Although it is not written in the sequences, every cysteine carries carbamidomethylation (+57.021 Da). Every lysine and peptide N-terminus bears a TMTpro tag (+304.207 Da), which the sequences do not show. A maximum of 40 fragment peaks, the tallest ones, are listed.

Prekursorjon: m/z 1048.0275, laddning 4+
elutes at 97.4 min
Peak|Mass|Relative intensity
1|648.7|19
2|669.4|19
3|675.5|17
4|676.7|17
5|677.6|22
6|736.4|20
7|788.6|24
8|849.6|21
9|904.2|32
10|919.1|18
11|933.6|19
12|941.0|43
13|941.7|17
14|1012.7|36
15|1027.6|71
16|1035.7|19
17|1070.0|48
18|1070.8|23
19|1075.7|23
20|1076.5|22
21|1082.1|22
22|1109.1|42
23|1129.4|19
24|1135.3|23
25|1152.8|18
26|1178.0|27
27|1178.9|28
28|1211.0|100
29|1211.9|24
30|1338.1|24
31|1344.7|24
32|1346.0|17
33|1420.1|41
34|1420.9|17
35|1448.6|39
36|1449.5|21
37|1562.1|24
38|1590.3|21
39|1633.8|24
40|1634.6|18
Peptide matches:
1) AWLLHSGPEGPGTLDTDDRSEQEGSTLSVISATSSAGR - 90%
Modifications: only the fixed ones
Molecular formula: C170[13C]7H283N49[15N]2O66
Calculated mass: 4188.0532 Da
Precursor error: +6.6 ppm
Cleavages seen: 9 of 37
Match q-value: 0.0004
Protein: AP-5 complex subunit zeta-1 (AP5Z1, O43299)
Taxon: Homo sapiens
What each peak is: 648.7 -> b9 2+, 675.5 -> b3, 736.4 -> y8, 788.6 -> b4, 849.6 -> y9, 1012.7 -> b6, 1035.7 -> y11, 1070.0 -> y21 2+, 1178.0 -> y23 2+

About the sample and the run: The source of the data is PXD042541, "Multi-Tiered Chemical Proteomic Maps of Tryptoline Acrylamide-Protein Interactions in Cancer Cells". In terms of species, the sample is from Homo sapiens. Conditions of this sample: strain: Ramos; material: cells. Protein digestion was performed with trypsin. Fragmentation mode: CID. Fragments were measured at unit resolution, so match them within 0.5 m/z.